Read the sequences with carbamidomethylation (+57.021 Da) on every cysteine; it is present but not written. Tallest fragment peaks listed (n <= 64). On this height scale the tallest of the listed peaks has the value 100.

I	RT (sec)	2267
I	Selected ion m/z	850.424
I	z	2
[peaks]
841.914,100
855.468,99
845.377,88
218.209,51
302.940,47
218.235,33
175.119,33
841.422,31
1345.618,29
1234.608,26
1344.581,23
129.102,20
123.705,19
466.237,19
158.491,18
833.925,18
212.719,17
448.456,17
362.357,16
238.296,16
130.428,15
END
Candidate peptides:
  KARGEVVDYSEQYR, fairly confident, 90%
PTMs: none
Formula: C73H114N22O25
Calculated monoisotopic mass: 1698.8325 Da
Share of listed intensity explained: 58%
Protein's organism: Homo sapiens
Observed mass: 1698.833 Da
Residues the ladder does not order: K1-D8, Y9-E11, Q12-Y13
Matched peaks: y1 (175.119), y3 (466.237), prec-H2O^2 (841.422), prec-NH3^2 (841.914), y6 (845.377), b8 (855.468), b11 (1234.608), b12-NH3 (1345.618)

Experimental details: The sample material stems from Homo sapiens. The sample: strain: HEK293; material: cells; extract: FLAG immunoprecipitation. Protein digestion was performed with trypsin. Acquired on Q Exactive HF with HCD.